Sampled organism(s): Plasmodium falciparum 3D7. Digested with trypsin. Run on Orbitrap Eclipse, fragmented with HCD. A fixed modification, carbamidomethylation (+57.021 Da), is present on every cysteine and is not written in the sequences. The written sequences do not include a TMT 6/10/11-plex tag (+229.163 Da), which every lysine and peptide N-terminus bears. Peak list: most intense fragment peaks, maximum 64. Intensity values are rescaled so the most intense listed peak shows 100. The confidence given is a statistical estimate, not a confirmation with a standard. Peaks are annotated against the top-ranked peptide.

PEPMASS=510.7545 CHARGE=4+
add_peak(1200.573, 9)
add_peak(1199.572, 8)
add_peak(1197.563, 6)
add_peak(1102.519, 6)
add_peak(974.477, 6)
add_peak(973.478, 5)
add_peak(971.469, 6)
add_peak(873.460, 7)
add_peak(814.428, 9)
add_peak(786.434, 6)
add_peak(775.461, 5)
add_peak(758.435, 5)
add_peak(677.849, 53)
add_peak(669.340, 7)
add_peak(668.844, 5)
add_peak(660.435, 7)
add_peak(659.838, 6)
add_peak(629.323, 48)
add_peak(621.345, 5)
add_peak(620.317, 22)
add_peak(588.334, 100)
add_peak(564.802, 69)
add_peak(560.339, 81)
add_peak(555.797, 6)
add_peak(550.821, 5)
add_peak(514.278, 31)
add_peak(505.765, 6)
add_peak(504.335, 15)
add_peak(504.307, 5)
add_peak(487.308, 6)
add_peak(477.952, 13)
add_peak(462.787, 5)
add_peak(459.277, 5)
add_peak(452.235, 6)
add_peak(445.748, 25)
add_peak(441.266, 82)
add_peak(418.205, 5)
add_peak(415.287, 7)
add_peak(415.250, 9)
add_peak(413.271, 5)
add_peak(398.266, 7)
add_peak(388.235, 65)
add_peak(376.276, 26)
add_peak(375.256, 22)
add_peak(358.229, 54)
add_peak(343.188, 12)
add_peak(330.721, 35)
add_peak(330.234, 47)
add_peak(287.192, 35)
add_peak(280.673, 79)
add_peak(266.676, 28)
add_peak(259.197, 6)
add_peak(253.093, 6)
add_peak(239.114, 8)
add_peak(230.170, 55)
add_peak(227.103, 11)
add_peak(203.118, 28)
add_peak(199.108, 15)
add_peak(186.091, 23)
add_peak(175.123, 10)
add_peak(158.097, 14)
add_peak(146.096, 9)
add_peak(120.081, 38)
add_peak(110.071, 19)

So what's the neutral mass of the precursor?
2038.989 Da = 4 × (m/z − 1.00728).

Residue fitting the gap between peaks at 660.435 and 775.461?
Difference 115.026, in line with aspartate (D) (residue mass 115.027).

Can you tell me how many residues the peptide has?
Peptide length = 13 residues.

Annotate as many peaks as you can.
110.071 immonium H, 120.081 immonium F, 199.108 int PE-CO, 227.103 int PE, 230.170 intact tag, 239.114 int TH, 253.093 int HD, 259.197 a1, 287.192 b1, 330.234 a2, 330.721 y3++, 343.188 y6+++, 358.229 b2, 376.276 y1, 388.235 y4++, 441.266 b3-H3PO4, 445.748 y5++, 452.235 y9+++, 487.308 y2-NH3, 504.335 y2, 505.765 y6-NH3++, 514.278 y6++, 555.797 y7-H2O++, 564.802 y7++, 588.334 b4-H3PO4, 620.317 y8-H2O++, 629.323 y8++, 660.435 y3, 668.844 y9-H2O++, 669.340 y9-NH3++, 677.849 y9++, 758.435 y4-NH3, 775.461 y4, 814.428 b6-H3PO4, 873.460 y5-NH3

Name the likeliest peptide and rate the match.
GAT[+79.9663]FPETHDDRQK, probability 90% / GATFPET[+79.9663]HDDRQK, probability 5%
Localization is not certain.

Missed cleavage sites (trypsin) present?
Missed sites: 1, after R11.

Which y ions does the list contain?
y1, y2, y3, y4, y5, y6, y7, y8 and y9.